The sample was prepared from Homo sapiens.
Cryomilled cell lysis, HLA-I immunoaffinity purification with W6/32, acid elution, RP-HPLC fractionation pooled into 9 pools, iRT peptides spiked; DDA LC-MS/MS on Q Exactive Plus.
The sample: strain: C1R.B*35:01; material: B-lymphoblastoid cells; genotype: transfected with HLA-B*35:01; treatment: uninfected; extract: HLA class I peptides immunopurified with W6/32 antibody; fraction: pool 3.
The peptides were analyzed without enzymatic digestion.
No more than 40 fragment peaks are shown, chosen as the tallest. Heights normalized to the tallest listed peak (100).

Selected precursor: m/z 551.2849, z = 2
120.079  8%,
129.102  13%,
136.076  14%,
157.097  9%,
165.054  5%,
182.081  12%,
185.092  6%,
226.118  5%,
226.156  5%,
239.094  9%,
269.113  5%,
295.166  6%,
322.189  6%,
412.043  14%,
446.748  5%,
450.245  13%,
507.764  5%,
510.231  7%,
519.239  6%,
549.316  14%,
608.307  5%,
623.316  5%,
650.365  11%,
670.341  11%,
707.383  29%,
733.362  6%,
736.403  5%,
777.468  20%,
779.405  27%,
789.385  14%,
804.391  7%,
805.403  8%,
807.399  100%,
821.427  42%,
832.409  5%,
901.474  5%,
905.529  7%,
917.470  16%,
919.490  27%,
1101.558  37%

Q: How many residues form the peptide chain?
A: Length: 9 residues.

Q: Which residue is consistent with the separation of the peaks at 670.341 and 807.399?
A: Gap 137.058: histidine (H), residue mass 137.059.

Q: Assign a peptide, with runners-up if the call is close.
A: SPKEIDHIY
ID confidence: 99%
Lower-ranked matches: none found

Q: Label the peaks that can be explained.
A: 136.076 is Y immonium; 157.097 is a2; 182.081 is y1; 185.092 is b2; 295.166 is y2; 507.764 is y8(2+); 670.341 is b6; 779.405 is a7; 789.385 is y6; 807.399 is b7; 917.470 is y7; 1101.558 is p

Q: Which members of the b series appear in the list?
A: b2, b6 and b7.

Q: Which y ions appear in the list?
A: y1, y2, y6, y7 and y8.